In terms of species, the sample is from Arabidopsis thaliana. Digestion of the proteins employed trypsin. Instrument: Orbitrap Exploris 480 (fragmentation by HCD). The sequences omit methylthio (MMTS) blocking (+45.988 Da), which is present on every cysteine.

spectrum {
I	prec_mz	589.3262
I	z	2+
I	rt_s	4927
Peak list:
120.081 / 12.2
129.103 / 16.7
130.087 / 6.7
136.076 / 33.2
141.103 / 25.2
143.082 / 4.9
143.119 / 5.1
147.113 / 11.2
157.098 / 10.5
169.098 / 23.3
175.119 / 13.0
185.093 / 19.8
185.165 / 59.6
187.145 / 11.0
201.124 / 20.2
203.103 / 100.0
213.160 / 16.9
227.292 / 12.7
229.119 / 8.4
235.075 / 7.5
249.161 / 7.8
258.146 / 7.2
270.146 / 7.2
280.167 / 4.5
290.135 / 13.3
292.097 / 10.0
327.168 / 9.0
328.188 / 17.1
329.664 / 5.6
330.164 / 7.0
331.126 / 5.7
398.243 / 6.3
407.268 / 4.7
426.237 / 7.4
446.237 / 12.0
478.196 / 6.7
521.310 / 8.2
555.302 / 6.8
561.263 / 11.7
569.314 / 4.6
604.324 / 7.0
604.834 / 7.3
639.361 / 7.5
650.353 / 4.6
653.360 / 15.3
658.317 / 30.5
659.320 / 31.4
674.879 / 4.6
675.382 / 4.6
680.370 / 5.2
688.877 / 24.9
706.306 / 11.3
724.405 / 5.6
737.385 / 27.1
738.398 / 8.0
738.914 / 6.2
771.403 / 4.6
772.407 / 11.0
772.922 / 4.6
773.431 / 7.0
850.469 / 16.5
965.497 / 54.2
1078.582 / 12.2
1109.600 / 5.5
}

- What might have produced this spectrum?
  VLDISENFIK (confident, 99%)

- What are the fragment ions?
  120.081: Imm-F
129.103: y1-H2O
130.087: y1-NH3
147.113: y1
185.165: a2
213.160: b2
328.188: b3
331.126: internal SEN
407.268: y3
478.196: internal SENF
521.310: y4
650.353: y5
737.385: y6
850.469: y7
965.497: y8
1078.582: y9

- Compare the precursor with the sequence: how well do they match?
  Calculated m/z: 589.3268; error: -1.0 ppm.

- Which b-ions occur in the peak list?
  b2 and b3.

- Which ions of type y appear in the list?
  y1, y3, y4, y5, y6, y7, y8 and y9.

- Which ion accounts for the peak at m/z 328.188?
  m/z 328.188: b3, the first 3 residues (VLD), charge 1+.